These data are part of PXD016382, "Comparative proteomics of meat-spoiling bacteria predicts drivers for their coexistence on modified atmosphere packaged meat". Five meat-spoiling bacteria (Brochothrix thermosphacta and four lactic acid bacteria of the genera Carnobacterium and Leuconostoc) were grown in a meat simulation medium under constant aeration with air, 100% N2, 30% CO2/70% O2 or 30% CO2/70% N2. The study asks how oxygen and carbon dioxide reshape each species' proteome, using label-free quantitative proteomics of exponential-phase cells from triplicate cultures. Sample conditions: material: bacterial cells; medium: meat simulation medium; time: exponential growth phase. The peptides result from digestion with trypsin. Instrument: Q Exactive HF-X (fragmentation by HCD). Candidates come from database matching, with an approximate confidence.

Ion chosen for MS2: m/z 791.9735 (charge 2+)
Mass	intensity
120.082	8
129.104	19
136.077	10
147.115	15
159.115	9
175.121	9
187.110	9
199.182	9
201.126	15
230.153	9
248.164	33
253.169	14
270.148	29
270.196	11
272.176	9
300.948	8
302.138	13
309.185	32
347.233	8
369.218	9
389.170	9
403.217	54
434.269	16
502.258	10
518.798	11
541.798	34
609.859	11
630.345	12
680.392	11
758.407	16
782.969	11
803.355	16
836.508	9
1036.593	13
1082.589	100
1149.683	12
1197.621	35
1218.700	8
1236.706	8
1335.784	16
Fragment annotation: 147.115 = y1 +K | 248.164 = y2 +T | 347.233 = y3 +V | 434.269 = y4 +S | 270.196 = b2 +LR | 836.508 = b7 | 1036.593 = b9 +EA | 518.798 = b9(2+) | 1149.683 = b10 +I | 1236.706 = b11 +S | 1335.784 = b12 +V | 129.104 = y1-H2O | 230.153 = y2-H2O | 253.169 = b2-NH3 | 1218.700 = b11-H2O | 609.859 = b11-H2O(2+) | 782.969 = parent-H2O(2+)
Best match: LRPLQIDEAISVTK - 99%
Modifications: none; Precursor error: +14.8 ppm; Bonds covered: 7 of 13; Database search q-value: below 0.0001; Taxon: Leuconostoc gelidum; Neutral mass: 1581.932 Da; Residues whose order the peaks leave open: L1-R2, P3-D7, E8-A9
Probably mixed in: LSSVDPNLQNIPMR (2+, m/z 792.42): 175.121 = y1 | 201.126 = b2 | 403.217 = y3 | 502.258 = b5 | 630.345 = y5 | 758.407 = y6 | 1082.589 = y9 | 1197.621 = y10